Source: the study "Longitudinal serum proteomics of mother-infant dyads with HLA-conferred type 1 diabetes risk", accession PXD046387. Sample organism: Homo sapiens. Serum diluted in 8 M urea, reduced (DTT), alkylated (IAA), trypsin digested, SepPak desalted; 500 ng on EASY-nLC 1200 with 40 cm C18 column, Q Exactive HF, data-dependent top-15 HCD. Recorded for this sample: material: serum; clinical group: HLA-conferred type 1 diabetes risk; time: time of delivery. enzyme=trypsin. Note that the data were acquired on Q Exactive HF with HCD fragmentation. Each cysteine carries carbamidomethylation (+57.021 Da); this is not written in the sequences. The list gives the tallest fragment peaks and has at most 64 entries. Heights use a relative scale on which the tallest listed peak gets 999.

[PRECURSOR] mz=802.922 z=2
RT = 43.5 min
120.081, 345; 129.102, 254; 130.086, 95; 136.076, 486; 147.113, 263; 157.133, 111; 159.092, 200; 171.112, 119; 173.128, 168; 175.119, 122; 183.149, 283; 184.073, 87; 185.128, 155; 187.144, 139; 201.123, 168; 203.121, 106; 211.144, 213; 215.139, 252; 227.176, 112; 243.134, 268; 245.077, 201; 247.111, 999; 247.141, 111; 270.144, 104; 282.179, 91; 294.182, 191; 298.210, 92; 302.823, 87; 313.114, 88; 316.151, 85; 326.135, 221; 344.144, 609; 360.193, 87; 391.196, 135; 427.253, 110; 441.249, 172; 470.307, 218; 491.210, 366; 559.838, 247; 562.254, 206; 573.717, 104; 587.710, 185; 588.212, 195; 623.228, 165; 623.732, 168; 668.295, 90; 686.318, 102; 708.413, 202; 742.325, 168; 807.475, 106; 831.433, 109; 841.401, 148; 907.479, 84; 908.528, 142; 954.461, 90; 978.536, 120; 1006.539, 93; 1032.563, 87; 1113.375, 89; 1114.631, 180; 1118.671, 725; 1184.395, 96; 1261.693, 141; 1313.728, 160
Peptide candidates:
- (+27.99)-DTVFALVNYIFFK [85%]
Calculated monoisotopic mass: 1603.8286 Da
Matched intensity: 34%
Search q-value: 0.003
Protein's organism: Homo sapiens
Observed mass: 1603.829 Da
Interpreted peaks: b3 at 344.144, imm(Y) at 136.076, b4 at 491.210, imm(F) at 120.081, y1 at 147.113, y1-H2O at 129.102, b3-H2O at 326.135, b5 at 562.254, b2 at 245.077, y2 at 294.182, y9 at 1114.631, y3 at 441.249, y10 at 1261.693, NYI internal at 391.196, y6 at 831.433, y1-NH3 at 130.086, a3 at 316.151